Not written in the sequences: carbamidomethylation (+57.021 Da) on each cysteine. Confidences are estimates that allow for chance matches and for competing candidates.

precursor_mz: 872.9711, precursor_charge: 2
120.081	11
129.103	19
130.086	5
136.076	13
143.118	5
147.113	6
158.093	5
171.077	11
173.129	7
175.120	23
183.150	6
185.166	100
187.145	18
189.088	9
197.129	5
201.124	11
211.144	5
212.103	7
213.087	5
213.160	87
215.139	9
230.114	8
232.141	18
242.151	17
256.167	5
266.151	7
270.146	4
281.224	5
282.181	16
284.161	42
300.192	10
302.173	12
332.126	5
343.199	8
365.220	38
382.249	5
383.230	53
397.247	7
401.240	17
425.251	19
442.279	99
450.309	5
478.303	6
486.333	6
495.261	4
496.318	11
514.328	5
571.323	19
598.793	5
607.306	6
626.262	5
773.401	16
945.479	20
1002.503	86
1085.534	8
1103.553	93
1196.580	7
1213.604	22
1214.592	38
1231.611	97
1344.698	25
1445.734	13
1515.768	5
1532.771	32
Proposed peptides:
1. VISTIQTGATW[+15.9949]EPLGR (prob. 90%)
Modified residues: oxidation on W11
Monoisotopic mass: 1743.9155 Da
Mass error: +6.9 ppm
Explained intensity: 87%
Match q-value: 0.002
Neutral mass: 1743.928 Da
Order not shown by the fragments: V1-I2, A9-T10, P13-L14
Peak assignments: y(1)-NH3 (158.09), internal ST-H2O (171.08), internal IS-CO (173.13), y(1) (175.12), internal PL-CO (183.15), a(2) (185.17), internal TI-CO (187.15), internal ST (189.09), internal TI-H2O (197.13), internal IS (201.12), internal PL (211.14), internal QT-H2O (212.10), b(2) (213.16), internal TI (215.14), internal QT (230.11), y(2) (232.14), internal IQ (242.15), b(3)-H2O (282.18), internal IST-H2O (284.16), b(3) (300.19), internal IST (302.17), internal W[+15.9949]E (332.13), internal TIQ (343.20), b(4)-H2O (383.23), b(4) (401.24), y(4)-NH3 (425.25), y(4) (442.28), a(5) (486.33), b(5)-H2O (496.32), b(5) (514.33), y(5) (571.32), y(11)-H2O++ (607.31), y(6) (773.40), y(8) (945.48), y(9) (1002.50), y(10)-H2O (1085.53), y(10) (1103.55), y(11)-H2O (1213.60), y(11)-NH3 (1214.59), y(11) (1231.61), y(12) (1344.70), y(13) (1445.73), y(14) (1532.77)

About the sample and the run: Organisms in this study: Candidatus Kuenenia stuttgartensis and Candidatus Brocadia sapporoensis. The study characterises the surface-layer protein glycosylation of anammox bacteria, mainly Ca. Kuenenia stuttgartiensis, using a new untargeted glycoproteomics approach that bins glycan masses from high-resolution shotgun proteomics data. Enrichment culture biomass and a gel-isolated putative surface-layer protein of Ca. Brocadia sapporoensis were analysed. Recorded for this sample: material: enrichment culture biomass. Proteins were subjected to digestion with trypsin. Setup: Q Exactive, HCD.